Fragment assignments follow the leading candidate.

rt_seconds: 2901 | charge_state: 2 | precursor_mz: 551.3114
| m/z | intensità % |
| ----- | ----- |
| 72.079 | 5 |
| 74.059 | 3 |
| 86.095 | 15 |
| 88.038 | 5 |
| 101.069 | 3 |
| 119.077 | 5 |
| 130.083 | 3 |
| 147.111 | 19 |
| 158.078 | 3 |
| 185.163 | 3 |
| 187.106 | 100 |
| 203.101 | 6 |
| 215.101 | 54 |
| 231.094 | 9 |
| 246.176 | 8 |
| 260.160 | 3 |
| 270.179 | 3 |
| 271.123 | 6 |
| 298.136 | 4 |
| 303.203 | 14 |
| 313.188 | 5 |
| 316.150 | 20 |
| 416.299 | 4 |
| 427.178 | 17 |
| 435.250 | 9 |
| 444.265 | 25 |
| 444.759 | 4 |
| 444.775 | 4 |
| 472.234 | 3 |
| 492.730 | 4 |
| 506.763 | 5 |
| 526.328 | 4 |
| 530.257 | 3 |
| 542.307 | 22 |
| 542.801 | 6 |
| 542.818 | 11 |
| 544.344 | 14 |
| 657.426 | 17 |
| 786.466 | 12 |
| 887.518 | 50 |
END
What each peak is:
- 147.11: y1+ +K
- 303.20: y3+ +GV
- 544.34: y5+ +QI
- 657.43: y6+ +L
- 786.47: y7+ +E
- 887.52: y8+ +T
- 444.27: y8++
- 215.10: b2+ +DV
- 316.15: b3+ +T
- 435.25: y8-H2O++
- 298.14: b3-H2O+
- 427.18: b4-H2O+
- 88.04: a1+
- 187.11: a2+
- 542.31: p-H2O++
- 542.80: p-NH3++
- 270.18: IGV internal
- 72.08: immonium V
- 74.06: immonium T
- 86.10: immonium L/I
- 101.07: immonium Q
Candidate: DVTELQIGVK (confident, 99%)
Elemental formula: C48H84N12O17
Precursor mass error: +0.5 ppm
Matched intensity: 82%
Bonds covered: 6 of 9
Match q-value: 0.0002
Order not fixed by the main ion series: D1-V2, Q6-I7, G8-V9

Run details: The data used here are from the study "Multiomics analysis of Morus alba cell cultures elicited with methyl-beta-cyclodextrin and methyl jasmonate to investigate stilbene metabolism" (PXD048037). The sample originates from Morus alba. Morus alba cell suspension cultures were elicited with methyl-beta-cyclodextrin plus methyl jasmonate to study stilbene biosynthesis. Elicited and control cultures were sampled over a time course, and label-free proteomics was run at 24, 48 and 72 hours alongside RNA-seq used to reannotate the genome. Recorded for this sample: material: suspension culture cells; extract: total protein, phenol extraction, tryptic digest. Cleavage enzyme: trypsin. Note that the data were acquired on 6550 iFunnel Q-TOF LC/MS with CID fragmentation.